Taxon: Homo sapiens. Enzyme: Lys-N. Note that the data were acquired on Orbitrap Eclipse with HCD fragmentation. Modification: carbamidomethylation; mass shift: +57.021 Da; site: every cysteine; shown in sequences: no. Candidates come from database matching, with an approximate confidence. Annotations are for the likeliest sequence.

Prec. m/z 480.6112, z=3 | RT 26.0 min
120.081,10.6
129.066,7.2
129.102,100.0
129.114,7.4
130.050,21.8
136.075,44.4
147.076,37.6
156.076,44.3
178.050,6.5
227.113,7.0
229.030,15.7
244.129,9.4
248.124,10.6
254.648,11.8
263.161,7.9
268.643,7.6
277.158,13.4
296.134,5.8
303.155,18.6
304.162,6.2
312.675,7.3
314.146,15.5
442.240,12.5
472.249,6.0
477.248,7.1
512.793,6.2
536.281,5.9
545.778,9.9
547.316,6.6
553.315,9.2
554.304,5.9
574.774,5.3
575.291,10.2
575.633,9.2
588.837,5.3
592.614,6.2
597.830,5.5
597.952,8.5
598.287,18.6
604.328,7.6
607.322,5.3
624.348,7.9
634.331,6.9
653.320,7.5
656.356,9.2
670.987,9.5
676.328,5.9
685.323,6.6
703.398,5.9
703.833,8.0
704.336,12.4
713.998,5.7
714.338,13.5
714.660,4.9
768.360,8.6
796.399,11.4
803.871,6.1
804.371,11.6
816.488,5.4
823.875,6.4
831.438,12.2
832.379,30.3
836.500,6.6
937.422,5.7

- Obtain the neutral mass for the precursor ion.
  1438.812 Da, calculated as (m/z − 1.00728) × 3.

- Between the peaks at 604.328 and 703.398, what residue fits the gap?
  Between the peaks lies a gap of 99.070, matching valine (V), for which the residue mass is 99.068.

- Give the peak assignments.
  129.066 = y1-H2O, 130.050 = y1-NH3, 147.076 = y1, 248.124 = y2, 268.643 = b5-NH3^2, 277.158 = b5^2, 296.134 = internal-SHA, 304.162 = b6-NH3^2, 312.675 = b6^2, 512.793 = y9^2, 536.281 = b5-NH3, 547.316 = b10^2, 553.315 = b5, 597.830 = y11-H2O^2, 604.328 = y5, 607.322 = b6-NH3, 624.348 = b6, 656.356 = y12^2, 703.398 = y6, 816.488 = y7, 836.500 = b8

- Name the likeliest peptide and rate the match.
  KVTSHAIVKEVTQ [almost certain]